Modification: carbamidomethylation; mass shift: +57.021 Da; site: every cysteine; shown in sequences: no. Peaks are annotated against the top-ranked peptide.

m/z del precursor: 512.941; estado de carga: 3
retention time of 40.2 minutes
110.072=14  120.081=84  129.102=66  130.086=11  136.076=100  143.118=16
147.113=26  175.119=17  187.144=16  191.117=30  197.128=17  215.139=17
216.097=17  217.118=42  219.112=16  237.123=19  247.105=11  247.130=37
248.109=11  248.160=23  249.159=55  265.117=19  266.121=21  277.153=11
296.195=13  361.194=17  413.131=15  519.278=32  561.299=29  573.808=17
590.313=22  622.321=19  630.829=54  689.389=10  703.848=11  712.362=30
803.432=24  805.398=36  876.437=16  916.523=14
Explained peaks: 175.119: y1 +R; 561.299: y5; 689.389: y6 +K; 803.432: y7 +N; 916.523: y8 +I; 573.808: y10^2 +TE; 630.829: y11^2 +N; 712.362: y12^2 +Y; 277.153: b2 +LY; 622.321: y11-17^2; 703.848: y12-17^2; 249.159: a2; 136.076: imm Y
Likeliest peptide: LYNTEINKGESIR (0.99)
Monoisotopic mass: 1535.7944 Da; Residues whose order the peaks leave open: T4-E5, G9-I12

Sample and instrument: Protease: trypsin.